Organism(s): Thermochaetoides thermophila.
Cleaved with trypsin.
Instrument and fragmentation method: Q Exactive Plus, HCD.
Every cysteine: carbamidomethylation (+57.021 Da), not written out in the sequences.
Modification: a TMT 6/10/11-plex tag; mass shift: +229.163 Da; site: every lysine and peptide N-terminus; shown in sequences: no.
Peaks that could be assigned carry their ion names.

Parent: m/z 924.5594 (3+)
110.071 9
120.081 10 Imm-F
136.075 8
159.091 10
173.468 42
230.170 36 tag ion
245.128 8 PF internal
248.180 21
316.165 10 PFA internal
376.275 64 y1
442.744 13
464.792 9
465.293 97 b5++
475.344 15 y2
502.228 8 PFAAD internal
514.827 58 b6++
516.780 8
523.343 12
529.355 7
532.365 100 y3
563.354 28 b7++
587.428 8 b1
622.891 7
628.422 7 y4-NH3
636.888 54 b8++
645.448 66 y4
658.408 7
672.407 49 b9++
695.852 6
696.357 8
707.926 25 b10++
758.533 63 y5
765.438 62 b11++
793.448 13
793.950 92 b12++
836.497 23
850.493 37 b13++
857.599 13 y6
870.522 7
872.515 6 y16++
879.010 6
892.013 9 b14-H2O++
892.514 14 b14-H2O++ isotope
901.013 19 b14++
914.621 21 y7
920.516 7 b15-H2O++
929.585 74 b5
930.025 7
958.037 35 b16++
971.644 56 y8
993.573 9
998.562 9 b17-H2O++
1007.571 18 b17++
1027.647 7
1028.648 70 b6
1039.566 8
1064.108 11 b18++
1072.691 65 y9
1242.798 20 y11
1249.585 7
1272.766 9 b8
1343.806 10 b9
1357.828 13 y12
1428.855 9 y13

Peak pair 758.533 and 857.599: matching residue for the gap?
For a gap of 99.066, the match is valine (V), with residue mass 99.068.

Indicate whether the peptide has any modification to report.
No, none.

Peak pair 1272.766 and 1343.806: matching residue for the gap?
The distance between the peaks is 71.040, which fits the residue mass of alanine (A), 71.037.

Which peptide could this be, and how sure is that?
KGGLDVPFAADGLTGGVLLGVK - 0.99

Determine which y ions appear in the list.
y1, y2, y3, y4, y5, y6, y7, y8, y9, y11, y12, y13 and y16.

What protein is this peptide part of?
Coatomer subunit beta' (CTHT_0037490, G0S7Y9, Chaetomium thermophilum), residues 421 to 442.